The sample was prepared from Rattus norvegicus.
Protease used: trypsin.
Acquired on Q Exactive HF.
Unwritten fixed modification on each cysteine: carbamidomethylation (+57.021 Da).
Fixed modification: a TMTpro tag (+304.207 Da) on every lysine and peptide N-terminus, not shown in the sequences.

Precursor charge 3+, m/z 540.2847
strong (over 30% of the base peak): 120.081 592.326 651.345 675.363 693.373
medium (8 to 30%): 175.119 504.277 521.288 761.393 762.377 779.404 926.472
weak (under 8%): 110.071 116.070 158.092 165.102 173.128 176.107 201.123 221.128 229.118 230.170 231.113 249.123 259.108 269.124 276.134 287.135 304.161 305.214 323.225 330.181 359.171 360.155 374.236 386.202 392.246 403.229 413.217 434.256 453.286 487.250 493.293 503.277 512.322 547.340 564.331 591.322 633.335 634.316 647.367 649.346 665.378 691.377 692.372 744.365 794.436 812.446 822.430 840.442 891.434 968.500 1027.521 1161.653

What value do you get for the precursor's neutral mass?
Applying (m/z − 1.00728) × 3 yields 1617.832 Da.

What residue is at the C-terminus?
Arginine, written R.

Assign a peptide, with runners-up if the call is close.
SEATFQFTVER
Estimated confidence: confident, 99%

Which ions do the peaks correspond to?
120.081 imm F; 158.092 y1-NH3+; 173.128 int(TV-CO); 175.119 y1+; 201.123 int(TV); 221.128 int(TF-CO); 229.118 int(VE); 231.113 int(TF-H2O); 249.123 int(TF); 276.134 int(FQ); 287.135 y2-NH3+; 304.161 y2+; 305.214 cleaved tag; 386.202 y3-NH3+; 392.246 b1+; 403.229 y3+; 487.250 y4-NH3+; 493.293 a2+; 503.277 b2-H2O+; 504.277 y4+; 521.288 b2+; 564.331 a3+; 592.326 b3+; 633.335 y5-H2O+; 634.316 y5-NH3+; 651.345 y5+; 665.378 a4+; 675.363 b4-H2O+; 693.373 b4+; 761.393 y6-H2O+; 762.377 y6-NH3+; 779.404 y6+; 812.446 a5+; 822.430 b5-H2O+; 840.442 b5+; 926.472 y7+; 968.500 b6+; 1027.521 y8+

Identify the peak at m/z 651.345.
The ion y5+ accounts for m/z 651.345: the last 5 residues (FTVER), charge 1+.

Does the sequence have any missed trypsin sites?
Missed sites: 0.

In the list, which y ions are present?
y1, y2, y3, y4, y5, y6, y7 and y8.

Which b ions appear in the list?
b1, b2, b3, b4, b5 and b6.